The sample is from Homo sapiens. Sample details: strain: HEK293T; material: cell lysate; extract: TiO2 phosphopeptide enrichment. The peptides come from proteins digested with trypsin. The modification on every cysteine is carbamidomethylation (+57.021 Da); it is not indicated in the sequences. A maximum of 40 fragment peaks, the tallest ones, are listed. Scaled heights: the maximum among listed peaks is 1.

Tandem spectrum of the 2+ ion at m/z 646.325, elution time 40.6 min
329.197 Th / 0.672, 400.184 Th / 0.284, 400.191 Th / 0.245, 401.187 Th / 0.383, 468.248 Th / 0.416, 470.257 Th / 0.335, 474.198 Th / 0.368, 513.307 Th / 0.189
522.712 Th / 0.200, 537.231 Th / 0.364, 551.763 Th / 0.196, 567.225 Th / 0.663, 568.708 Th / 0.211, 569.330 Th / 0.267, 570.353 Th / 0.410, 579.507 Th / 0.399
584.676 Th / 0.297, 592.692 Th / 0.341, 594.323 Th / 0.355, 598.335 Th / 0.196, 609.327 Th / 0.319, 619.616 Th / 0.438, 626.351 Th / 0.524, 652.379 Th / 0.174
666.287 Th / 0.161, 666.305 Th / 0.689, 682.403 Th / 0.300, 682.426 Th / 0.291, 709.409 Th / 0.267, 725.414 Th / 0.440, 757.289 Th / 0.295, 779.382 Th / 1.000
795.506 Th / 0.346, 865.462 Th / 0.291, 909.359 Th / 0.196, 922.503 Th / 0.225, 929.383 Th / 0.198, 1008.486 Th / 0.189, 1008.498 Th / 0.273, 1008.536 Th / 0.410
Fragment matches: y3 +PGR (329.197); y5 +GT(ph) (567.225); y6 +V (666.305); y7 +L (779.382); b4 (400.184); b6 +IL (626.351); b7 +V (725.414); b6-17 (609.327); b9-98 (865.462)
Hits:
* NGIDILVGT(ph)PGR 0.90
Formula: C52H91N16O20P
Monoisotopic mass: 1290.6333 Da
Matched intensity: 35%
Cleavages seen: 5 of 11
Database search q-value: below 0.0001
Precursor neutral mass: 1290.635 Da